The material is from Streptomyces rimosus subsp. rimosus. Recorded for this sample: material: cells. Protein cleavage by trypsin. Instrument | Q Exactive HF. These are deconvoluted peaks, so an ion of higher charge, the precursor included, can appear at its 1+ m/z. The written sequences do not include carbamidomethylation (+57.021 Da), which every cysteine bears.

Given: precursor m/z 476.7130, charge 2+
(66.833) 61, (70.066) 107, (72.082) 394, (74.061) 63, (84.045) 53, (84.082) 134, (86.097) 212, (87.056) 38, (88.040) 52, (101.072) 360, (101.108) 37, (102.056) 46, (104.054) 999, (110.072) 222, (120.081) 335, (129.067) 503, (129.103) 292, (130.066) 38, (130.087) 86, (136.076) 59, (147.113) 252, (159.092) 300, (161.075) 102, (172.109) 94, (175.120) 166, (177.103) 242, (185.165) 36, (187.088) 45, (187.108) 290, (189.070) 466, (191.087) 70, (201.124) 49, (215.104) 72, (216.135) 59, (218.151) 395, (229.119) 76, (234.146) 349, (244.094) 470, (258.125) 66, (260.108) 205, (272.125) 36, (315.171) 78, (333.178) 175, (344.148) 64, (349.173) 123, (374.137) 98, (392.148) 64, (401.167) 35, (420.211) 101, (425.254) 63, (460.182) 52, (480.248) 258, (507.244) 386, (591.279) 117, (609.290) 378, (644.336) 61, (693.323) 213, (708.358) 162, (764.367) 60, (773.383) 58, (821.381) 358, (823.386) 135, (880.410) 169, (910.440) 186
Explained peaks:
- y1, 147.113
- y2, 234.146
- y3, 349.173
- y4, 420.211
- y5, 507.244
- y6, 693.323
- y7, 764.367
- y8, 821.381
- b2, 189.070
- b3, 260.108
- y1-H2O, 129.103
- y1-NH3, 130.087
- y2-H2O, 216.135
- a2, 161.075
- internal WSAD, 460.182
- imm. K-NH3, 84.082
- imm. D, 88.040
- imm. K, 101.108
- imm. M, 104.054
- imm. W, 159.092
Candidate: MGAWSADSK, probability 0.99
Modifications: none; Theoretical neutral mass: 951.4120 Da; Share of listed intensity explained: 41%; Bond coverage: 8 of 8; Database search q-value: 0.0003; Stretches of unproven order: none